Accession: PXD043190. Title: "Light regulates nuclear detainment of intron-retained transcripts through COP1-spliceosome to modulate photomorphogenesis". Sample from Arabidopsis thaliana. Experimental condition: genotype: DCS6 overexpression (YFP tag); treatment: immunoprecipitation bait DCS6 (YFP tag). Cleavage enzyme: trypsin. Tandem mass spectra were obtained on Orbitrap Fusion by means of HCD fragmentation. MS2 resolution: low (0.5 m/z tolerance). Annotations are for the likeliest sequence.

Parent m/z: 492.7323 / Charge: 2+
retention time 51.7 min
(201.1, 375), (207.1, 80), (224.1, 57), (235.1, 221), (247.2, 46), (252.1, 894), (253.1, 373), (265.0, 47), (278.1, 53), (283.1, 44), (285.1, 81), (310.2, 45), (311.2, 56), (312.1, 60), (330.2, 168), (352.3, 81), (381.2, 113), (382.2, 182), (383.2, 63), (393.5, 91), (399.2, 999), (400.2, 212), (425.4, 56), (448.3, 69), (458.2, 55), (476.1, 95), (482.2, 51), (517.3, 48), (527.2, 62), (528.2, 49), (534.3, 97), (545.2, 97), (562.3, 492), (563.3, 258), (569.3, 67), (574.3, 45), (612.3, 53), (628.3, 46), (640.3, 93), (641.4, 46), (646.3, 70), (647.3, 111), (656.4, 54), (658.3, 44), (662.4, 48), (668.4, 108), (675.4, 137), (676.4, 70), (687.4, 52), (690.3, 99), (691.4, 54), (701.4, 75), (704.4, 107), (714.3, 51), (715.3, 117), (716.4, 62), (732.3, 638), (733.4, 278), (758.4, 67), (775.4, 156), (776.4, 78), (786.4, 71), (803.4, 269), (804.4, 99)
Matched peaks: a2 = 224.1, b2-NH3 or y2-H2O = 235.1, b2 = 252.1, y3 = 310.2, b3-H2O = 381.2, b3-NH3 = 382.2, b3-NH3 isotope = 383.2, b3 = 399.2, b3 isotope = 400.2, b4-NH3 = 545.2, b4 = 562.3, a5 = 647.3, b5-NH3 = 658.3, b5 = 675.4, b5 isotope = 676.4, a6 = 704.4, b6-H2O = 714.3, b6-NH3 = 715.3, b6-NH3 isotope = 716.4, b6 = 732.3, y6 = 733.4, a7 = 775.4, b7-NH3 = 786.4, b7 = 803.4, b7 isotope = 804.4
Shortlist:
1) NHFYLGAY [0.99]
Formula: C48H61N11O12 | Share of listed intensity explained: 62% | Bond coverage: 6 of 7 | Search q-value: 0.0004 | Protein match: Coatomer subunit epsilon-1 (At1g30630, Q9SA78) | Measured neutral mass: 983.450 Da | Peptide ends: one end was not made by the enzyme | Residues the ladder does not order: N1-H2